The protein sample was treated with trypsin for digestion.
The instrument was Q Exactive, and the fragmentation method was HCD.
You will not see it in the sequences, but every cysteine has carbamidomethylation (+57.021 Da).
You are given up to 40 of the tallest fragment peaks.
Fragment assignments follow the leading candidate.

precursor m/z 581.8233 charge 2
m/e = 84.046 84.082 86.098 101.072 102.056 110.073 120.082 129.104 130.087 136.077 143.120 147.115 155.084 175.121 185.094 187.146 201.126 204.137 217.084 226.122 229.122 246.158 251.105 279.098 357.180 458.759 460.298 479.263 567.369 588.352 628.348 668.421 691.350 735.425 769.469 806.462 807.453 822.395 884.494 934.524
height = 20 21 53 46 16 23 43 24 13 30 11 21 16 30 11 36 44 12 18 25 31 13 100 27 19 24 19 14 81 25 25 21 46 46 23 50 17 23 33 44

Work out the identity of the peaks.
84.046 imm E-H2O; 86.098 imm L/I; 101.072 imm Q; 102.056 imm E; 120.082 imm F; 175.121 y_1; 201.126 a_2; 229.122 b_2; 246.158 y_2; 357.180 b_3; 458.759 y_8-H2O^2+; 460.298 y_4; 588.352 y_5; 735.425 y_6; 806.462 y_7; 934.524 y_8

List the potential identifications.
VEQAFQTIAR
How sure: 99%

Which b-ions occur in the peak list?
b2 and b3.

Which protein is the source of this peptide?
Ras-related protein Rab-7a (RAB7A, P51149), residues 162 to 171.

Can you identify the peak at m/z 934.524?
That peak, m/z 934.524, is y_8: the last 8 residues (QAFQTIAR), charge 1+.

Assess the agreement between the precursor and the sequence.
We calculate m/z 581.8144, so the error is +15.3 ppm.